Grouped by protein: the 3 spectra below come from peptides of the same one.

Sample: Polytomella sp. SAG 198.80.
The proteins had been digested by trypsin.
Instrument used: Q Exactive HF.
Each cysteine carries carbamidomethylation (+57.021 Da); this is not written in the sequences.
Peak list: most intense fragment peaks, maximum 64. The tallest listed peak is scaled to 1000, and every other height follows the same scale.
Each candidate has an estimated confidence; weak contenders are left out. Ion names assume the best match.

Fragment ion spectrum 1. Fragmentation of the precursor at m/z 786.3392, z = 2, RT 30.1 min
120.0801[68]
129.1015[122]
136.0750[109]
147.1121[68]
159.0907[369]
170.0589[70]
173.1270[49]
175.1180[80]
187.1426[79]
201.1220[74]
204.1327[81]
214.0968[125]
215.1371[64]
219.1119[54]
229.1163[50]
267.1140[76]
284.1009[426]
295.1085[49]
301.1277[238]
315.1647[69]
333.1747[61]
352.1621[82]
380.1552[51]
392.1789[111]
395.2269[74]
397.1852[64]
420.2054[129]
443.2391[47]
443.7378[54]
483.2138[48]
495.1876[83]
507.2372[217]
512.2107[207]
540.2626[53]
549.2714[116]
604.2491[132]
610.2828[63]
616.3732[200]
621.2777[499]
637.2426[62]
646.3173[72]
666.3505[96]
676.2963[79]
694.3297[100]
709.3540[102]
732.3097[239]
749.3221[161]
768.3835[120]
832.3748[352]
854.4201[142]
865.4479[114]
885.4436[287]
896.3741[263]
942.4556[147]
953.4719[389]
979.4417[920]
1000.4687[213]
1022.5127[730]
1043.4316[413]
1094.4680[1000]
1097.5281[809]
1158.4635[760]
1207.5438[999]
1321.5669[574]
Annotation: 147.11 -> y_1, 204.13 -> y_2, 333.17 -> y_3, 420.21 -> y_4, 507.24 -> y_5, 621.28 -> y_6, 896.37 -> y_8, 1043.43 -> y_9, 1158.46 -> y_10, 301.13 -> b_2, 129.10 -> y_1-18, 315.16 -> y_3-18, 604.25 -> y_6-17, 732.31 -> y_7-17, 832.37 -> y_8-64, 979.44 -> y_9-64, 1094.47 -> y_10-64, 1207.54 -> y_11-64, 284.10 -> b_2-17, 397.19 -> b_3-17, 512.21 -> b_4-17, 120.08 -> imm F, 159.09 -> imm W
Match: WNLDFM(+15.99)QNSSEGK - 0.99

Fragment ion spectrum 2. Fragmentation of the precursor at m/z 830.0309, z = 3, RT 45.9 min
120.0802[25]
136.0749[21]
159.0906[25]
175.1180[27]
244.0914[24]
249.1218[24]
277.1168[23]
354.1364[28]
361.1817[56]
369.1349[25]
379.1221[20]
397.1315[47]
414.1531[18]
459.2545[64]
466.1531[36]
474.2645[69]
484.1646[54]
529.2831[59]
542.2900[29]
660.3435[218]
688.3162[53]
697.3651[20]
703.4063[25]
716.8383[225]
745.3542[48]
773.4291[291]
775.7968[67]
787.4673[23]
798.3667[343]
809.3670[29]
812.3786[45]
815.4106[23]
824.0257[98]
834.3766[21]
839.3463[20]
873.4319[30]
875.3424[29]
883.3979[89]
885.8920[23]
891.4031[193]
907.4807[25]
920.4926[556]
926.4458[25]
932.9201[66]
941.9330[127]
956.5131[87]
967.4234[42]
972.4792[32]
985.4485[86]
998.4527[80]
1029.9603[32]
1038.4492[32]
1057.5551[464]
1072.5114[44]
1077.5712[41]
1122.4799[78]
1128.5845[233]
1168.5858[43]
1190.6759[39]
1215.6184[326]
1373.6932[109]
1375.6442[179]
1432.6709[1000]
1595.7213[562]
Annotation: 175.12 -> y_1, 361.18 -> y_3, 474.26 -> y_4, 660.34 -> y_5, 773.43 -> y_6, 920.49 -> y_7, 1057.56 -> y_8, 529.28 -> y_8^2+, 1128.58 -> y_9, 1215.62 -> y_10, 1375.64 -> y_11, 1432.67 -> y_12, 716.84 -> y_12^2+, 1595.72 -> y_13, 798.37 -> y_13^2+, 891.40 -> y_14^2+, 941.93 -> y_15^2+, 985.45 -> y_16^2+, 244.09 -> b_2, 932.92 -> y_15-18^2+, 875.34 -> b_8-18, 775.80 -> b_14-18^2+, 824.03 -> precursor-18^3+, 120.08 -> imm F, 136.07 -> imm Y, 159.09 -> imm W
Match: QDSTSSTWYGCSAHFLWIGER - 0.99

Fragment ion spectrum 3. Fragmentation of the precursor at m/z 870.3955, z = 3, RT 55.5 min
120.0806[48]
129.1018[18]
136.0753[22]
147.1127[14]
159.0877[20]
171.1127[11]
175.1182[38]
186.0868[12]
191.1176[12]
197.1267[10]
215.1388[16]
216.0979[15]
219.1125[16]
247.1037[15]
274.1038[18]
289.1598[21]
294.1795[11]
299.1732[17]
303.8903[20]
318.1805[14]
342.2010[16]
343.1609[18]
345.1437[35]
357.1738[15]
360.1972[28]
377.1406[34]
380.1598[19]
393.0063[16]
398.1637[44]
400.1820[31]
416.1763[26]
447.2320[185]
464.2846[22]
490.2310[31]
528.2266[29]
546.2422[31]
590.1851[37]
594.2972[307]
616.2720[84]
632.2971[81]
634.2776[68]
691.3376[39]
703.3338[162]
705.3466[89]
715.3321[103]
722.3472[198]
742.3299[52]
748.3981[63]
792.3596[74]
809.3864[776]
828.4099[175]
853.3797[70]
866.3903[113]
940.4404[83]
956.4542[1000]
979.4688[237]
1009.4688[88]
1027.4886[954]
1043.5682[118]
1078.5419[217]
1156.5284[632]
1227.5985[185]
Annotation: 175.12 -> y_1, 289.16 -> y_2, 360.20 -> y_3, 447.23 -> y_4, 594.30 -> y_5, 722.35 -> y_6, 809.39 -> y_7, 956.45 -> y_8, 1027.49 -> y_9, 1156.53 -> y_10, 416.18 -> b_5, 634.28 -> b_7, 792.36 -> y_7-17, 1009.47 -> y_9-18, 398.16 -> b_5-18, 616.27 -> b_7-18, 715.33 -> b_8-18, 828.41 -> b_9-18, 186.09 -> AN internal, 191.12 -> AF-28 internal, 216.10 -> SQ internal, 219.11 -> AF internal, 274.10 -> TGD internal, 318.18 -> AFV internal, 377.14 -> FGGD internal, 120.08 -> imm F
Match: AATGDAFVLFGGDCAEAFSQFSANR - 0.99

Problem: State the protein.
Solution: Phospho-2-dehydro-3-deoxyheptonate aldolase (PPAR00522_LOCUS17952, A0A7S0YNX8, Polytomella parva).

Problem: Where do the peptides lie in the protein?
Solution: AATGDAFVLFGGDCAEAFSQFSANR (111-135), WNLDFMQNSSEGK (240-252), QDSTSSTWYGCSAHFLWIGER (303-323).

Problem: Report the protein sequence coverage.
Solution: 12% of the sequence (59 out of 507 residues).